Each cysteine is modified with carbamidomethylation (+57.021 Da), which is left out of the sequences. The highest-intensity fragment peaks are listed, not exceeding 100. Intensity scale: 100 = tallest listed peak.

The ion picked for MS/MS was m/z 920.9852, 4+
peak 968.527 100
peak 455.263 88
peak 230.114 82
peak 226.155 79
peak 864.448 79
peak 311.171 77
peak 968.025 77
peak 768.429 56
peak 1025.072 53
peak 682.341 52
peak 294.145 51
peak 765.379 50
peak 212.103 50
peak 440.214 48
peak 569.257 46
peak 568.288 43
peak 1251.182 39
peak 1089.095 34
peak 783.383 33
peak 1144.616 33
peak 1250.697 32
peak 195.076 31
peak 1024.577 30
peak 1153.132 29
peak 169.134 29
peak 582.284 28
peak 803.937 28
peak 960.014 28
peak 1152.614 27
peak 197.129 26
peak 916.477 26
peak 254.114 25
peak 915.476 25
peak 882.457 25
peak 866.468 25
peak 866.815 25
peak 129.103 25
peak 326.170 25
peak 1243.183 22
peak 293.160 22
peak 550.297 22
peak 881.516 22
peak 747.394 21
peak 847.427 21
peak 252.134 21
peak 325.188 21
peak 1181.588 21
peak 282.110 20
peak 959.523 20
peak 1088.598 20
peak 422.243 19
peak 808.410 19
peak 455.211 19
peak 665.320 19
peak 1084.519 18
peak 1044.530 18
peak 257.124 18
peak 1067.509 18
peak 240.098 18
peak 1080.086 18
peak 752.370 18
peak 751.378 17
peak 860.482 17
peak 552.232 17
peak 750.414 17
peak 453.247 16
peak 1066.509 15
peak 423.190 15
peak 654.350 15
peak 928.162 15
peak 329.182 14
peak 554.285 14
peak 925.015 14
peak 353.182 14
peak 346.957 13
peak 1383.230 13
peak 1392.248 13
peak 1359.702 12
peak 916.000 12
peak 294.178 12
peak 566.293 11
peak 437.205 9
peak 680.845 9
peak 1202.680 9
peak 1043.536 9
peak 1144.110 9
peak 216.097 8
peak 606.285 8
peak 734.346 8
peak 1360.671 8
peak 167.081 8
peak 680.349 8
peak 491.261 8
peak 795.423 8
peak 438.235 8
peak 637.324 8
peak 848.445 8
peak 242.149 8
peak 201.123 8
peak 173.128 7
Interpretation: NPVEELTVDSPPVQQISQLLSLLHQGQFQPKPN
Confidence: firm
Mods: none; Precursor mass error: -2.5 ppm; Explained intensity: 72%; From protein: Protocadherin-12 (PCDH12, Q9NPG4); Organism: Homo sapiens; Residues whose order the peaks leave open: N1-P2, D9-S10, P12-V13, S17-Q18, S21-H24, G26-Q29, P30-K31, P32-N33
Assignments: internal PV-CO 169.134, internal TV-CO 173.128, b2-NH3 195.076, internal PV 197.129, internal TV 201.123, b2 212.103, internal SQ 216.097, internal PK 226.155, y2 230.114, internal QI 242.149, internal QQ 257.124, b3-H2O 293.160, b3-NH3 294.145, b3 311.171, internal PVQ 325.188, internal PVE 326.170, internal QIS 329.182, internal PPVQ 422.243, b4-NH3 423.190, y4-NH3 438.235, b4 440.214, internal PVQQ 453.247, internal PVEE 455.211, y4 455.263, internal PPVQQ 550.297, b5-NH3 552.232, y5-NH3 566.293, b5 569.257, y10-NH3++ 582.284, a6 654.350, b6-NH3 665.320, b6 682.341, y13++ 747.394, b7-H2O 765.379, b7 783.383, y14-NH3++ 795.423, y14++ 803.937, y15++ 860.482, b8-H2O 864.448, y23+++ 866.468, b8 882.457, y8 915.476, y16-NH3++ 916.000, parent-H2O++++ 916.477, y17-NH3++ 959.523, y17++ 968.025, y17++ 13C 968.527, y18++ 1024.577, y18++ 13C 1025.072, y9 1043.536, b10-H2O 1066.509, b10-H2O 13C 1067.509, y19-NH3++ 1080.086, b10 1084.519, y19++ 1088.598, y19++ 13C 1089.095, y20-NH3++ 1144.110, y20++ 1152.614, b11 1181.588, y22++ 1250.697, b13-NH3 1360.671

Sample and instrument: Sample source (organism): Homo sapiens. Frag. method: HCD.